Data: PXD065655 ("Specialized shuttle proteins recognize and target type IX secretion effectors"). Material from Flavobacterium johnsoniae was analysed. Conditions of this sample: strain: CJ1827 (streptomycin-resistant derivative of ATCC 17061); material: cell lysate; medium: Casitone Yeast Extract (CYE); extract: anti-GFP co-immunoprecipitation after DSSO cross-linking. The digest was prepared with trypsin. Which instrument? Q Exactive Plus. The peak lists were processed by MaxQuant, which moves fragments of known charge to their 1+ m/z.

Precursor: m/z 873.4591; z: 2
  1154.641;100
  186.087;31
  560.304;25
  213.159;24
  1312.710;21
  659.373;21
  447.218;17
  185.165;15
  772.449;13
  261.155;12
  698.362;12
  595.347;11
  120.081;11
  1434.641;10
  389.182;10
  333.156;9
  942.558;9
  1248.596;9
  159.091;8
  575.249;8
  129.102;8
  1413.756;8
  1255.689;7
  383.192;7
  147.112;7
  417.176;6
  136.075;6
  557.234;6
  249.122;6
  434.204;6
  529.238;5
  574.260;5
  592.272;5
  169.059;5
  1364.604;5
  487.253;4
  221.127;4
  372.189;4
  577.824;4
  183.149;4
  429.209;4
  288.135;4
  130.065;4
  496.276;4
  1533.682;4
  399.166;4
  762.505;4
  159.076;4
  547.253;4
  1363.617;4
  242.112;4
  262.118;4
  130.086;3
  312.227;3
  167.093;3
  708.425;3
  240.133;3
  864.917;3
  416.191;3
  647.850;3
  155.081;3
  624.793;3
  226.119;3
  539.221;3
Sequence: ANFTGTPDGLIVIE[+57.0215]NK
Match probability: 90%
Elemental formula: C77H124N20O26 | Intensity explained: 75% | Cleavages seen: 12 of 15 | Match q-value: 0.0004 | Source protein: RagB/SusD domain protein (Fjoh_0404, A5FMX2) | Protein's organism: Flavobacterium johnsoniae | Order taken from the database: A1-N2, P7-D8, G9-L10
What each peak is:
147.112	y1
261.155	y2
447.218	y3
560.304	y4
659.373	y5
772.449	y6
942.558	y8
1154.641	y10
577.824	y10++
1255.689	y11
1312.710	y12
1413.756	y13
186.087	b2
333.156	b3
434.204	b4
592.272	b6
129.102	y1-H2O
130.086	y1-NH3
429.209	y3-H2O
647.850	y12-H2O++
169.059	b2-NH3
416.191	b4-H2O
417.176	b4-NH3
574.260	b6-H2O
575.249	b6-NH3
159.076	int TG
185.165	int IV-CO
213.159	int IV
221.127	int FT-CO
249.122	int FT
262.118	int NF
383.192	int PDGL
496.276	int PDGLI
595.347	int PDGLIV
120.081	immonium F